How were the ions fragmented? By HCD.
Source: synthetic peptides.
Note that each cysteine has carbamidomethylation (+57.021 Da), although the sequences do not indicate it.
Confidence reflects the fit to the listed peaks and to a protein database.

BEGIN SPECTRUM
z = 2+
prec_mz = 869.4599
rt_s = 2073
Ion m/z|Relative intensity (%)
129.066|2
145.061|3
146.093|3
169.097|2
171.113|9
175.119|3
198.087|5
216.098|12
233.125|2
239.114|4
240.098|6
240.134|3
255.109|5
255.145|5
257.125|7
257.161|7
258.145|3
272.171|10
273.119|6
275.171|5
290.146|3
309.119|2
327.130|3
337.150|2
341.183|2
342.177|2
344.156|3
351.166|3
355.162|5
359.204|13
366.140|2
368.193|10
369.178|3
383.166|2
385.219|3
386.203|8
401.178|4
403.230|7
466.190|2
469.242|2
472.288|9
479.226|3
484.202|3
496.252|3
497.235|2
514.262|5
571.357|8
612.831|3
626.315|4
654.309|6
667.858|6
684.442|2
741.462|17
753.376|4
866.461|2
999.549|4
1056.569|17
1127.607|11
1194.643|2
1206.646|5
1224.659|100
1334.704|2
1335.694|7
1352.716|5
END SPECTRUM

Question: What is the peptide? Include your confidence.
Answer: LGSQQPAGEEGLVLSPR [firm, 99%]

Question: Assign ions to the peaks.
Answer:
* 175.119 = y1
* 272.171 = y2
* 359.204 = y3
* 472.288 = y4
* 571.357 = y5
* 684.442 = y6
* 741.462 = y7
* 999.549 = y9
* 1056.569 = y10
* 1127.607 = y11
* 1224.659 = y12
* 612.831 = y12(2+)
* 1352.716 = y13
* 171.113 = b2
* 258.145 = b3
* 386.203 = b4
* 514.262 = b5
* 255.145 = y2-NH3
* 342.177 = y3-NH3
* 1206.646 = y12-H2O
* 1334.704 = y13-H2O
* 1335.694 = y13-NH3
* 667.858 = y13-H2O(2+)
* 240.134 = b3-H2O
* 368.193 = b4-H2O
* 369.178 = b4-NH3
* 496.252 = b5-H2O
* 497.235 = b5-NH3
* 129.066 = AG internal
* 145.061 = GS internal
* 169.097 = PA internal
* 198.087 = SQ-H2O internal
* 216.098 = SQ internal
* 255.109 = GSQ-H2O internal
* 257.125 = QQ internal
* 273.119 = GSQ internal
* 344.156 = SQQ internal
* 355.162 = PAGE internal
* 401.178 = GSQQ internal
* 484.202 = PAGEE internal